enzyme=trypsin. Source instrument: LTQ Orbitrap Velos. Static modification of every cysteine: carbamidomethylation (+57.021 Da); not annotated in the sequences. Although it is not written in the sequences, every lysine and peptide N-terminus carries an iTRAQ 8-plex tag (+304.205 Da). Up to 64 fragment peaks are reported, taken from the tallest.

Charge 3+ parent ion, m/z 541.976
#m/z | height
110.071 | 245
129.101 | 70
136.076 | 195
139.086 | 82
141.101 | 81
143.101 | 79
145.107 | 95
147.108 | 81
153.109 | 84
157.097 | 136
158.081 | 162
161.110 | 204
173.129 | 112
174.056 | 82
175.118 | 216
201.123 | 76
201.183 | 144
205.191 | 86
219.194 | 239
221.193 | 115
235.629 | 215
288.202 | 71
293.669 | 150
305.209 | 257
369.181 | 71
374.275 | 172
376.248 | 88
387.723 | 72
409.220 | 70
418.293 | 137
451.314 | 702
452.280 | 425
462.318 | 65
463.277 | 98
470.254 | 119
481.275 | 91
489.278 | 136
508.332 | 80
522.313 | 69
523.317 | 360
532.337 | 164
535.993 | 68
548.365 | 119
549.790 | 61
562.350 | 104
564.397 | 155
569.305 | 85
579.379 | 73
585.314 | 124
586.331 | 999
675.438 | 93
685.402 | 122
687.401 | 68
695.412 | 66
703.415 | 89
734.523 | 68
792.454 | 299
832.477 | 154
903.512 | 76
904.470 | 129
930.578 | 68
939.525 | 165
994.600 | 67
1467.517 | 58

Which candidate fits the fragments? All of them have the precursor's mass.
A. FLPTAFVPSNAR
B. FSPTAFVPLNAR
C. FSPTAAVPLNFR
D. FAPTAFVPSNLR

FAPTAFVPSNLR, candidate D.

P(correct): 99%
Peaks accounted for: 586.331 y5, 452.280 b1, 523.317 b2, 792.454 b5, 175.118 y1, 939.525 b6, 832.477 y7, 293.669 y5^2, 489.278 y4, 685.402 y6, 703.415 b4-18, 569.305 y5-17, 903.512 y8, 288.202 y2